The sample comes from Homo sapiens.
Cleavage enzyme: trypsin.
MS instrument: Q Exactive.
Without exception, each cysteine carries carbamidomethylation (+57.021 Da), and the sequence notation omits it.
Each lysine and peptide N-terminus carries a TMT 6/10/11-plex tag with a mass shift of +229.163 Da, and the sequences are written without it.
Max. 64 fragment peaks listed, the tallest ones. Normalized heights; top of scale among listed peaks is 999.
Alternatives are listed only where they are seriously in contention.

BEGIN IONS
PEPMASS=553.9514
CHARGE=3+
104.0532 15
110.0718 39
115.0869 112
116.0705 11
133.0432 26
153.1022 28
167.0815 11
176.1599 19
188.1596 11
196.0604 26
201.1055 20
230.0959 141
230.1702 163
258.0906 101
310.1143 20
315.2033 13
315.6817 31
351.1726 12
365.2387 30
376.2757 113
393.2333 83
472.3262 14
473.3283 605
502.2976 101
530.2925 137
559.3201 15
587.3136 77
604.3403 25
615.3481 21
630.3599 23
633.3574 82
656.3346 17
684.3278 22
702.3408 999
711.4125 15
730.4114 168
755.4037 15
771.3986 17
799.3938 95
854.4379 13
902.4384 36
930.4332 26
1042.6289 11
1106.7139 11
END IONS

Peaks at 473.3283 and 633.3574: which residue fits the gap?
Subtraction gives 160.0291, which matches the residue mass of cysteine (C) with carbamidomethylation (160.0306).

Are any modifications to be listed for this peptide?
Nope.

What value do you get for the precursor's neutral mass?
Evaluating 3 × (m/z − 1.00728) gives 1658.832 Da.

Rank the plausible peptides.
YHGDPMPCPK [firm]

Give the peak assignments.
b4 (702.3408), y2 (473.3283), y4 (730.4114), intact tag (230.1702), int(PC-CO) (230.0959), b2 (530.2925), y1 (376.2757), int(PC) (258.0906), a2 (502.2976), b5 (799.3938), b1 (393.2333), y3 (633.3574), b3 (587.3136), H immonium (110.0718), a6 (902.4384), a1 (365.2387), b6 (930.4332), C(cam) immonium (133.0432), b4-H2O (684.3278), y3-H2O (615.3481), int(HGD) (310.1143), a5 (771.3986), M immonium (104.0532), a3 (559.3201)